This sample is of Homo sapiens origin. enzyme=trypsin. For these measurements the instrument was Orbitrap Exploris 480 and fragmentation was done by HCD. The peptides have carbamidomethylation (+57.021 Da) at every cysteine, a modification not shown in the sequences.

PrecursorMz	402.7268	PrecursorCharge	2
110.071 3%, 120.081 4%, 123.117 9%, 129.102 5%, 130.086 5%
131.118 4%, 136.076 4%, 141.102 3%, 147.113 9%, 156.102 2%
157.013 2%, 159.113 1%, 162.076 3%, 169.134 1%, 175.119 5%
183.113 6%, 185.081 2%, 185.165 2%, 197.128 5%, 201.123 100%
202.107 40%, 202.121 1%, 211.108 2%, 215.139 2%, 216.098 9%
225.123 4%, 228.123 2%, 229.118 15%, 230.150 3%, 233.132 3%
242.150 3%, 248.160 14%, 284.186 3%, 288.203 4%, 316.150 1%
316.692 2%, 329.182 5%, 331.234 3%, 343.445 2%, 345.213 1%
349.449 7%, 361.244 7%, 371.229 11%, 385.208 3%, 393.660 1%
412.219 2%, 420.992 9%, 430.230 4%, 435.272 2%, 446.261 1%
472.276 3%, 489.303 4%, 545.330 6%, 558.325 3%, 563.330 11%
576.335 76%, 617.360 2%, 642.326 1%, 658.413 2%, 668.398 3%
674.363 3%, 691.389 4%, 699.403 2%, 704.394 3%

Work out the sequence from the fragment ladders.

The precursor's neutral mass is 803.439 Da, given m/z 402.7268 and charge 2+.

y series | from C-terminus | start H2O + H+ (19.018):
y1 147.113: +128.095 = K
y2 248.160: +101.047 = T
y3 361.244: +113.084 = L/I
y4 489.303: +128.059 = Q
y5 576.335: +87.032 = S
Last y ion to whole peptide (MH+): 228.11 = a gap that may be D + L/I, or E + V, or M + P (this step gives no order)

b-ion ladder, read starting at the N-terminus, from a single proton (1.007):
b2 229.118: +228.111 = a gap that may be D + L/I, or E + V, or M + P (this step gives no order)
b3 316.150: +87.032 = S

Result: [228.111]SQLTK, incomplete where a mass is shown. Each L may be isoleucine.

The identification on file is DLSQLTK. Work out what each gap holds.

228.111 Da is DL, whose residues add up to 228.111.
Peptide mass: 803.439 Da (calculated).

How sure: secure
Annotation: 129.102: y1-H2O+ | 130.086: y1-NH3+ | 147.113: y1+ | 197.128: internal-LT-H2O | 201.123: a2+ | 211.108: b2-H2O+ | 215.139: internal-LT | 216.098: internal-SQ | 229.118: b2+ | 230.150: y2-H2O+ | 242.150: internal-QL | 248.160: y2+ | 316.150: b3+ | 329.182: internal-LSQ | 345.213: y6++ | 361.244: y3+ | 430.230: internal-SQLT | 472.276: y4-NH3+ | 489.303: y4+ | 558.325: y5-H2O+ | 576.335: y5+